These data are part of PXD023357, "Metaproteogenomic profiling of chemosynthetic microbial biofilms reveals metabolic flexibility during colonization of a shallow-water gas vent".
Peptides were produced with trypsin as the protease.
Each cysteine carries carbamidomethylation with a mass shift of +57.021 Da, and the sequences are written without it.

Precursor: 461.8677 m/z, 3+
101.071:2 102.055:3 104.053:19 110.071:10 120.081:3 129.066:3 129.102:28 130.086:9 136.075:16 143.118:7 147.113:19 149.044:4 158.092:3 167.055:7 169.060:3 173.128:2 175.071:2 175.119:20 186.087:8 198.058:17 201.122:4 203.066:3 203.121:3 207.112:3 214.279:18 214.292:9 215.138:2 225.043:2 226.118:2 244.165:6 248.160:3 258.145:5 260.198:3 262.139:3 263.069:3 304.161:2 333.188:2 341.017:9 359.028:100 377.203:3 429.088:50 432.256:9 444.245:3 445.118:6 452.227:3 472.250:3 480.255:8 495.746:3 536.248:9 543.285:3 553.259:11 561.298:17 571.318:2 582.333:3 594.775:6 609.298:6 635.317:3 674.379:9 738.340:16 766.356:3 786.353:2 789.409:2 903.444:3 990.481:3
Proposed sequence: M[+15.9949]MDSNDLEKER 65% / MM[+15.9949]DSNDLEKER 35%
The fragments leave the site open.
Observed mass: 1382.581 Da
Peaks accounted for (first sequence):
101.071 2 unassigned
102.055 3 immonium E
104.053 19 immonium M
110.071 10 unassigned
120.081 3 unassigned
129.066 3 unassigned
129.102 28 unassigned
130.086 9 unassigned
136.075 16 unassigned
143.118 7 unassigned
147.113 19 unassigned
149.044 4 unassigned
158.092 3 y1-NH3
167.055 7 unassigned
169.060 3 unassigned
173.128 2 unassigned
175.071 2 unassigned
175.119 20 y1
186.087 8 unassigned
198.058 17 unassigned
201.122 4 unassigned
203.066 3 unassigned
203.121 3 unassigned
207.112 3 unassigned
214.279 18 unassigned
214.292 9 unassigned
215.138 2 unassigned
225.043 2 unassigned
226.118 2 unassigned
244.165 6 unassigned
248.160 3 unassigned
258.145 5 unassigned
260.198 3 unassigned
262.139 3 unassigned
263.069 3 unassigned
304.161 2 y2
333.188 2 unassigned
341.017 9 unassigned
359.028 100 unassigned
377.203 3 unassigned
429.088 50 unassigned
432.256 9 y3
444.245 3 unassigned
445.118 6 unassigned
452.227 3 y7++
472.250 3 unassigned
480.255 8 unassigned
495.746 3 y8++
536.248 9 unassigned
543.285 3 y4-H2O
553.259 11 y9++
561.298 17 y4
571.318 2 unassigned
582.333 3 unassigned
594.775 6 unassigned
609.298 6 unassigned
635.317 3 unassigned
674.379 9 y5
738.340 16 unassigned
766.356 3 unassigned
786.353 2 unassigned
789.409 2 y6
903.444 3 y7
990.481 3 y8